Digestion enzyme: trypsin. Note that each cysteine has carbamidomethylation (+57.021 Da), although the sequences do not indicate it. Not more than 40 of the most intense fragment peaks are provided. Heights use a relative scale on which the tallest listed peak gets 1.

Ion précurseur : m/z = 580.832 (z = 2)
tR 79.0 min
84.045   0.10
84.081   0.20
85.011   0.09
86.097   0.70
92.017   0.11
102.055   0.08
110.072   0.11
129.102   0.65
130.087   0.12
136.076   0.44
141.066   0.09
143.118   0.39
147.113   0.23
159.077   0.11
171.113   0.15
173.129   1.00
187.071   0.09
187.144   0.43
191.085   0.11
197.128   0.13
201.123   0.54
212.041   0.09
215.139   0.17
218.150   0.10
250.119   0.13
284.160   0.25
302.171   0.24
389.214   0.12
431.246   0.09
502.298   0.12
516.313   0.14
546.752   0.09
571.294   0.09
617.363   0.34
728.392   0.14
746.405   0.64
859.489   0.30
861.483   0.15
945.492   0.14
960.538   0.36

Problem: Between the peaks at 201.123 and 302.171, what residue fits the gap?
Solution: The gap amounts to 101.048; the matching residue is threonine (T) at residue mass 101.048.

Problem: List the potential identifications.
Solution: SLTIETGQLAK (99%)

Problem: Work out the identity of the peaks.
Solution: 84.045 immonium E-H2O, 84.081 immonium K-NH3, 86.097 immonium L/I, 102.055 immonium E, 129.102 y1-H2O, 130.087 y1-NH3, 141.066 TG-H2O internal, 147.113 y1, 159.077 TG internal, 173.129 a2, 187.144 LT-CO internal, 197.128 LT-H2O internal, 201.123 b2, 215.139 LT internal, 218.150 y2, 284.160 b3-H2O, 302.171 b3, 516.313 y5, 617.363 y6, 728.392 y7-H2O, 746.405 y7, 859.489 y8, 960.538 y9

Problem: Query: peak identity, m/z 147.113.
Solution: Ion y1 is the peak at m/z 147.113: the last residue (K), charge 1+.

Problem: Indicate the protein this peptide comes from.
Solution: Polyribonucleotide nucleotidyltransferase (pnp, Q99UJ8), residues 16 to 26.